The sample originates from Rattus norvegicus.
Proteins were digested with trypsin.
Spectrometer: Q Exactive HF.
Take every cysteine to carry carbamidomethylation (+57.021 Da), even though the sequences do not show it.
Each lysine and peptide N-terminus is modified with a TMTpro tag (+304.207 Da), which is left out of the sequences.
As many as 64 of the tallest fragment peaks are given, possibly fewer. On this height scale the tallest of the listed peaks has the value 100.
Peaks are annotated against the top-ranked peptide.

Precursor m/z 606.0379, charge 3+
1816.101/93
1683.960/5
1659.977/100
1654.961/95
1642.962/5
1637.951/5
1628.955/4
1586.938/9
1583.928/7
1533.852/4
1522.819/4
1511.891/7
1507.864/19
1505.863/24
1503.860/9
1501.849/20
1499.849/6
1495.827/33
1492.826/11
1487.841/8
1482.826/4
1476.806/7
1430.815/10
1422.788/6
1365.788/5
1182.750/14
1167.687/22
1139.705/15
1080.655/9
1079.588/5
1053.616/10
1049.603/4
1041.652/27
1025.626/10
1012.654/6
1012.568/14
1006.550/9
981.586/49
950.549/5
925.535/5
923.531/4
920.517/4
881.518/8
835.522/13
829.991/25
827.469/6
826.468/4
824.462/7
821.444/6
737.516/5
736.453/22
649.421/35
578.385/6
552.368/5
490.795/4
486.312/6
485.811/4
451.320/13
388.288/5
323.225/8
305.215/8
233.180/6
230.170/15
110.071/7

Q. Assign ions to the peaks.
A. y1 451.320 | y2 552.368 | y3 649.421 | y4 736.453 | y5 835.522 | y6 950.549 | y7 1079.588 | b1 737.516 | b3 981.586 | b4 1080.655 | b5 1167.687 | b7 1365.788 | p 1816.101 | intact tag 305.215

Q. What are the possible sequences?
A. KEDVSPTK
Match probability: 99%
Alternatives: none

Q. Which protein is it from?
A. Protein OS-9 (Os9, Q5RKH6), residues 296 to 303.

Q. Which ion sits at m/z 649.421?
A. Assignment for m/z 649.421: y3, i.e. the last 3 residues (PTK), charge 1+.

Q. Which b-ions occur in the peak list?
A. b1, b3, b4, b5 and b7.

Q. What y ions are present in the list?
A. y1, y2, y3, y4, y5, y6 and y7.